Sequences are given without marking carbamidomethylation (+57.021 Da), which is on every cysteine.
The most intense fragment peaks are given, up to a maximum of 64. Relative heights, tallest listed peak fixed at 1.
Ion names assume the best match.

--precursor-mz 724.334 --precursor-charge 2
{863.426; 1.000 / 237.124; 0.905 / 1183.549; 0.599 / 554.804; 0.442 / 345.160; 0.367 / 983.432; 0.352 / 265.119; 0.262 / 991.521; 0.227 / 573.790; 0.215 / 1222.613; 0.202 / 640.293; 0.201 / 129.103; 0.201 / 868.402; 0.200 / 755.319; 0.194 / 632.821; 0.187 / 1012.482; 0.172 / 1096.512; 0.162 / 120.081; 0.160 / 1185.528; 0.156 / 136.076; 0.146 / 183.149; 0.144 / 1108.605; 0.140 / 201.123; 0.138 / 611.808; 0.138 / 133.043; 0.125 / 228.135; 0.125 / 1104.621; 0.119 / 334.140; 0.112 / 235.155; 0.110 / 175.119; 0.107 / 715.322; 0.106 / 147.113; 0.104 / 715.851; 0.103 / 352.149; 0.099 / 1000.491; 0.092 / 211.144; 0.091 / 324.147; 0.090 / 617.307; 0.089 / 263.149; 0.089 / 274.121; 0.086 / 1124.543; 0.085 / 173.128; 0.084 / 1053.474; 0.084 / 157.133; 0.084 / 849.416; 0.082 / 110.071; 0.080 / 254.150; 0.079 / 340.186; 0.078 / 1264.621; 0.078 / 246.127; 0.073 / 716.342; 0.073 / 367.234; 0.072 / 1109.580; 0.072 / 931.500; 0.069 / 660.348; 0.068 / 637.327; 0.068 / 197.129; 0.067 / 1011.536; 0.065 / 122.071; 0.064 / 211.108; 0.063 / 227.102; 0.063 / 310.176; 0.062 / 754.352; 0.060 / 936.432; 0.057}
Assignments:
129.103 → y1-H2O
136.076 → imm. Y
147.113 → y1
237.124 → a2
265.119 → b2
310.176 → y2
334.140 → b3-H2O
352.149 → b3
640.293 → y6
715.322 → precursor-H2O^2
755.319 → y7
868.402 → y8
983.432 → y9
1096.512 → y10
1183.549 → y11
Ranked matches: {"TYSLDLDGGSEYK": 0.99}
PTMs: none
Elemental formula: C63H94N14O25
Intensity explained: 36%
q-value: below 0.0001
Species: Mus musculus
Measured neutral mass: 1446.653 Da

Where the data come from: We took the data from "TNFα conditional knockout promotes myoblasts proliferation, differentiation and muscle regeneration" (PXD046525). Source species: Mus musculus. Experimental condition: material: primary myoblasts; genotype: floxed control (Tnf flox); time: 2 days differentiation; extract: cytoplasmic protein fraction. The sample was digested using trypsin. Spectra were recorded on Orbitrap Exploris 480 using HCD fragmentation.